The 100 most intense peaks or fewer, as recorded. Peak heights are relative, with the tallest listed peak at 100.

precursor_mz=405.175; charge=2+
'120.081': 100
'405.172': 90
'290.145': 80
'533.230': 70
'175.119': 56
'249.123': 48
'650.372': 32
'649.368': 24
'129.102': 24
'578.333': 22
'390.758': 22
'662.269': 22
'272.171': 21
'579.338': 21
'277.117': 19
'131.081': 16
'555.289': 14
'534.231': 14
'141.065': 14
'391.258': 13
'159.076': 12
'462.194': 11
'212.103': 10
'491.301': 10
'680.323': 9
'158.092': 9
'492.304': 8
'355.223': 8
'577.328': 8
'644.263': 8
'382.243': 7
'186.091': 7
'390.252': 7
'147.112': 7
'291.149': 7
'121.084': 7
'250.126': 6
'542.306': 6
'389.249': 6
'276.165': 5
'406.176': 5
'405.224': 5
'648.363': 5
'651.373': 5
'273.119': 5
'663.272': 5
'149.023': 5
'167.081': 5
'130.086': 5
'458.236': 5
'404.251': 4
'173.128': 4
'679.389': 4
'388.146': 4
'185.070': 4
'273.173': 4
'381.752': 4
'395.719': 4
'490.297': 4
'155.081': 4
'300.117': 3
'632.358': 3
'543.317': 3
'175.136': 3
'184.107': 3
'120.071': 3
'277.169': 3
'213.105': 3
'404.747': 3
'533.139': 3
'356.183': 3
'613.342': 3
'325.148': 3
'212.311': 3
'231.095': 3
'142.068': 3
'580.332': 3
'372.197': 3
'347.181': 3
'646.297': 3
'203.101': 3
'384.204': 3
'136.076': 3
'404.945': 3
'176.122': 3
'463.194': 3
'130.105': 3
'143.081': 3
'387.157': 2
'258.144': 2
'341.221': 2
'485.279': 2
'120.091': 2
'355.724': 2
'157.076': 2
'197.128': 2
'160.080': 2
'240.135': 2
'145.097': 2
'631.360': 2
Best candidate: FEAGDDR
Certainty: strong, 95%
Chemical formula: C33H48N10O14
Calculated monoisotopic mass: 808.3351 Da
Matched intensity: 53%
Backbone bonds with an ion: 5 of 6
Precursor neutral mass: 808.335 Da
Peptide ends: one end was not made by the enzyme
What each peak is:
- y1+, 175.12
- y2+, 290.15
- y4+, 462.19
- y5+, 533.23
- y6+, 662.27
- b2+, 277.12
- y1-NH3+, 158.09
- y2-NH3+, 273.12
- y3-H2O+, 387.16
- y3-NH3+, 388.15
- y6-H2O+, 644.26
- a2+, 249.12
- parent++, 405.17
- F immonium, 120.08
- F immonium iso1, 121.08
- y1+ iso1, 176.12
- a2+ iso1, 250.13
- y2+ iso1, 291.15
- y4+ iso1, 463.19
- y5+ iso1, 534.23
- y6+ iso1, 663.27

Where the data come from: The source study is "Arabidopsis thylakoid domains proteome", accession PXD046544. The sample was obtained from Arabidopsis thaliana. The sample: strain: Col-0; genotype: wild type; material: thylakoid grana fraction. The proteins underwent trypsin digestion. The instrument was Q Exactive, and the fragmentation method was HCD.